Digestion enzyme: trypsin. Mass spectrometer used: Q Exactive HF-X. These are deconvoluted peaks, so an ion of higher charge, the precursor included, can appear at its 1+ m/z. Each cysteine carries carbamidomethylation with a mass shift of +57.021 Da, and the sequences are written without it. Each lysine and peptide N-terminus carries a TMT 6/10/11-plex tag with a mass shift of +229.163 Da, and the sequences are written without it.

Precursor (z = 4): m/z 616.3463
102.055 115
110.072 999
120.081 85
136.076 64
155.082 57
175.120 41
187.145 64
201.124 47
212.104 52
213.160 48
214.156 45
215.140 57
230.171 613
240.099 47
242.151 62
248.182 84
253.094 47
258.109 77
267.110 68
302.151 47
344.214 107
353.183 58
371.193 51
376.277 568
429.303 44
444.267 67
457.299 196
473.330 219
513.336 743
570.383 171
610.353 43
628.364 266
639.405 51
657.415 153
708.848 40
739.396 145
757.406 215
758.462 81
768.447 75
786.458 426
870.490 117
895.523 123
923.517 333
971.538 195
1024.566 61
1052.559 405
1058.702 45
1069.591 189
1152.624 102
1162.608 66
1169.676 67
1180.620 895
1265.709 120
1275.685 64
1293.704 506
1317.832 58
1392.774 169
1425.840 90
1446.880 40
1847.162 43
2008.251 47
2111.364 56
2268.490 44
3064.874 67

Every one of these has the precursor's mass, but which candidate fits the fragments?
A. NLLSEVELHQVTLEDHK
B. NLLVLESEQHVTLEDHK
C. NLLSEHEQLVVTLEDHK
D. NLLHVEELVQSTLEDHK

Which one? C, NLLSEHEQLVVTLEDHK.

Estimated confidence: 0.99
Ions assigned:
y1: 376.277
y2: 513.336
y3: 628.364
y4: 757.406
y5: 870.490
y6: 971.538
y8: 1169.676
b1: 344.214
b2: 457.299
b3: 570.383
b4: 657.415
b5: 786.458
b6: 923.517
b7: 1052.559
b8: 1180.620
b9: 1293.704
b10: 1392.774
y3-H2O: 610.353
y4-H2O: 739.396
b4-H2O: 639.405
b5-H2O: 768.447
b8-H2O: 1162.608
b9-H2O: 1275.685
a2: 429.303
a5: 758.462
a6: 895.523
a7: 1024.566
a8: 1152.624
a9: 1265.709
TL-CO internal: 187.145
LS internal: 201.124
LV internal: 213.160
QL-CO internal: 214.156
TL internal: 215.140
EQ-H2O internal: 240.099
QL internal: 242.151
DH internal: 253.094
EQ internal: 258.109
EH internal: 267.110
EQL-H2O internal: 353.183
EQL internal: 371.193
Imm-E: 102.055
Imm-H: 110.072
tag ion: 230.171